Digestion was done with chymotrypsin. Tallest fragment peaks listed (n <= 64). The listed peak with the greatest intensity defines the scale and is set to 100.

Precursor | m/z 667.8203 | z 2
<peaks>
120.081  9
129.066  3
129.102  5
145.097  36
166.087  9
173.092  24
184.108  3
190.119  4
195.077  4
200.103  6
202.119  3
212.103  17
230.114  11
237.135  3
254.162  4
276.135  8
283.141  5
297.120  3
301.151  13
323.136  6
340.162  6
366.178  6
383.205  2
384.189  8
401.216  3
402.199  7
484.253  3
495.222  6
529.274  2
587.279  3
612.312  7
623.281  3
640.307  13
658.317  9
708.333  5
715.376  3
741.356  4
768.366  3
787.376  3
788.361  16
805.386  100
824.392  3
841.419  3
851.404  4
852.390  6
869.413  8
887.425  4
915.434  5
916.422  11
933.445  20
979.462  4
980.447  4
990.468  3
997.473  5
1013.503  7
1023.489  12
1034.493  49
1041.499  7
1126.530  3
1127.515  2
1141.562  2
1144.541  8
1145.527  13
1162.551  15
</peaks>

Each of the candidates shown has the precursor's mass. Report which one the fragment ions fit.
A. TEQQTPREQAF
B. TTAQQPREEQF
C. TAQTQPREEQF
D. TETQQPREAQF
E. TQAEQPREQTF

Choice C, TAQTQPREEQF.

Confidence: 99%
Matched peaks:
y1	166.087
y5	708.333
y6	805.386
y7	933.445
y8	1034.493
y9	1162.551
b2	173.092
b3	301.151
b4	402.199
b9	1041.499
y2-18	276.135
y6-18	787.376
y6-17	788.361
y7-18	915.434
y7-17	916.422
y9-18	1144.541
y9-17	1145.527
b3-18	283.141
b4-18	384.189
b7-18^2+	383.205
b9-18	1023.489
a2	145.097
a9	1013.503
int AQ	200.103
int QT-28	202.119
int QT-18	212.103
int QT	230.114
int PR	254.162
int PREEQ	640.307
imm(F)	120.081